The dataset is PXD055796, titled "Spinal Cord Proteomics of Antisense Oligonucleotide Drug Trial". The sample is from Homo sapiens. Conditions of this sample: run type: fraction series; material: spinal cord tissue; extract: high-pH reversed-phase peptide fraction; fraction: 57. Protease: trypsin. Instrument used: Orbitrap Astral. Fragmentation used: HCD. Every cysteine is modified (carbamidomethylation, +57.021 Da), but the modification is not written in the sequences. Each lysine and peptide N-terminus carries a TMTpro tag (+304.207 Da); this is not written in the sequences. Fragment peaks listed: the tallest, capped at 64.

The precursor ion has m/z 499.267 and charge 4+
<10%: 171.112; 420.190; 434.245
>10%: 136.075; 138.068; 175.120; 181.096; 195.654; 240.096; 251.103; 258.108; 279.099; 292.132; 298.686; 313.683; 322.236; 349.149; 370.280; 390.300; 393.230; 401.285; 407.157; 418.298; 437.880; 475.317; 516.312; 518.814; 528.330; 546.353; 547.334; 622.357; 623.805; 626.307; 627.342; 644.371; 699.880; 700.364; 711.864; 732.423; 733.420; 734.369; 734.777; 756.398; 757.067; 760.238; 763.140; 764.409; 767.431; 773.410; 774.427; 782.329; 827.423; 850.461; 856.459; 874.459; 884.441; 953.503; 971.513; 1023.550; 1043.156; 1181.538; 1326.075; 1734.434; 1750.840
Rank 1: IGAADYQPTEQDILR, probability 99%
Modified residues: only the fixed ones; Elemental formula: C81[13C]7H141N21[15N]2O29; Intensity explained: 49%; Backbone bonds with an ion: 11 of 14; Protein match: Guanine nucleotide-binding protein G(o) subunit alpha (GNAO1, P09471); Protein positions: 163-177; Species: Homo sapiens; Precursor neutral mass: 1993.039 Da; Order not shown by the fragments: A4-D5, Y6-Q7
Annotation: 175.120: y1; 401.285: y3; 516.312: y4; 644.371: y5; 773.410: y6; 874.459: y7; 971.513: y8; 418.298: b1; 475.317: b2; 546.353: b3; 732.423: b5; 1023.550: b7; 627.342: y5-NH3; 313.683: y5-H2O^2; 756.398: y6-NH3; 856.459: y7-H2O; 953.503: y8-H2O; 390.300: a1; 240.096: int. EQ-H2O; 251.103: int. DY-CO; 258.108: int. EQ; 279.099: int. DY; 407.157: int. DYQ; 136.075: imm. Y